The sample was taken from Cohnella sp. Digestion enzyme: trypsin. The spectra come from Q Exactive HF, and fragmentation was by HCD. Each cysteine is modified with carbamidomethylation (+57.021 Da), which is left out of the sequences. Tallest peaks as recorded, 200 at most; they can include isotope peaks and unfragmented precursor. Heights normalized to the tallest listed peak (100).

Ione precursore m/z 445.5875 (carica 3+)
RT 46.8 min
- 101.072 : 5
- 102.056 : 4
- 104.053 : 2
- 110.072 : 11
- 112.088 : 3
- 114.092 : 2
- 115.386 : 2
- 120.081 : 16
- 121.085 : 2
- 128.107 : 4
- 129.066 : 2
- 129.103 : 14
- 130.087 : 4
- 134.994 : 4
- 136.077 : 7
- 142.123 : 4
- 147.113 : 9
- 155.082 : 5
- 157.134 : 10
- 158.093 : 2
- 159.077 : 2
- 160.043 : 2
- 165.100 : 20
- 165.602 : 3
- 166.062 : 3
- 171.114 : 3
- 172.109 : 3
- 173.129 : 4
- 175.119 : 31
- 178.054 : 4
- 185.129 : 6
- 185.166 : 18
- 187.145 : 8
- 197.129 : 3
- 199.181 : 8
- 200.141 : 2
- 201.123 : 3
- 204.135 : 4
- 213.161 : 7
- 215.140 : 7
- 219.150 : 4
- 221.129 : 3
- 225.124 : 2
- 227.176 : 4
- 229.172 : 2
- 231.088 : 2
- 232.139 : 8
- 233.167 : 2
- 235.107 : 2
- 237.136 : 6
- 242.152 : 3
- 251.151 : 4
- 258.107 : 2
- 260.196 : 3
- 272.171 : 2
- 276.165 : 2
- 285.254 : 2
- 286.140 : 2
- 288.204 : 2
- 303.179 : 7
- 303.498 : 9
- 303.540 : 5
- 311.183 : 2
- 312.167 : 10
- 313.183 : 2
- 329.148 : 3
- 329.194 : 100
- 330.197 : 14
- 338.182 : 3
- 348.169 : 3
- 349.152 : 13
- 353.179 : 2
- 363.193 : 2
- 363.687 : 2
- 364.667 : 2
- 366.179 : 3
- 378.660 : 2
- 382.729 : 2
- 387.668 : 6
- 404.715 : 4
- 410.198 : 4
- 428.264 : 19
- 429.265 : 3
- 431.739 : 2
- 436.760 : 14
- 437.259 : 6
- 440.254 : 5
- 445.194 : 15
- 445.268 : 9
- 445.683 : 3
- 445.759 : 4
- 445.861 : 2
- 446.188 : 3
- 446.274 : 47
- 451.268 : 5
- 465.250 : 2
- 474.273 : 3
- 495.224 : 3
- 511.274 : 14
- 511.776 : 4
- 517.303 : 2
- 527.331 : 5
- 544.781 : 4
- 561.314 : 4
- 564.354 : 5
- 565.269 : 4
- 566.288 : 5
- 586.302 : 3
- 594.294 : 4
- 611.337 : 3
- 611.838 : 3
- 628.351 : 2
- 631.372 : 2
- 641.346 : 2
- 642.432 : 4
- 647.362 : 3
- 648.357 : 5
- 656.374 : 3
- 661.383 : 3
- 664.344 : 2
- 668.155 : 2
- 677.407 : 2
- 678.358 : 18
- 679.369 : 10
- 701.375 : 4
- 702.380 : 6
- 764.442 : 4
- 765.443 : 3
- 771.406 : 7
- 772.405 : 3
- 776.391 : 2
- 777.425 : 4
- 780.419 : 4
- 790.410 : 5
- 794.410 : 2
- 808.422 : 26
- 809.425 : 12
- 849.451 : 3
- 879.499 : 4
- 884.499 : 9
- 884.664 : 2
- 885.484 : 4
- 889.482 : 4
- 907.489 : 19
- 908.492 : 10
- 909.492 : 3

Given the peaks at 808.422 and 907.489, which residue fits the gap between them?
The interval measures 99.067 and matches valine (V), residue mass 99.068.

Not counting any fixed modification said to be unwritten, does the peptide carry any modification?
No, there is none to report.

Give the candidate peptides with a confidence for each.
LTVHLDEVVPGR (0.99)

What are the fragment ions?
102.056 (imm. E), 110.072 (imm. H), 112.088 (imm. R-NH3), 155.082 (internal PG), 158.093 (y1-NH3), 165.100 (y3++), 165.602 (y3++ isotope), 173.129 (internal TV-CO), 175.119 (y1), 187.145 (a2), 197.129 (b2-H2O), 201.123 (internal TV), 215.140 (b2), 232.139 (y2), 237.136 (internal VH), 251.151 (internal HL), 311.183 (y3-H2O), 312.167 (y3-NH3), 329.194 (y3), 330.197 (y3 isotope), 338.182 (internal TVH), 366.179 (internal HLD), 404.715 (b7++), 428.264 (y4), 429.265 (y4 isotope), 451.268 (b4), 465.250 (internal VHLD), 495.224 (internal HLDE), 511.274 (y9++), 511.776 (y9++ isotope), 527.331 (y5), 564.354 (b5), 611.337 (y11++), 611.838 (y11++ isotope), 656.374 (y6), 771.406 (y7), 772.405 (y7 isotope), 790.410 (b7-H2O), 808.422 (b7), 809.425 (b7 isotope), 879.499 (a8), 889.482 (b8-H2O), 907.489 (b8), 908.492 (b8 isotope), 909.492 (b8 2nd isotope)

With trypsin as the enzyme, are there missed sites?
None.

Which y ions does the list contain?
y1, y2, y3, y4, y5, y6, y7, y9 and y11.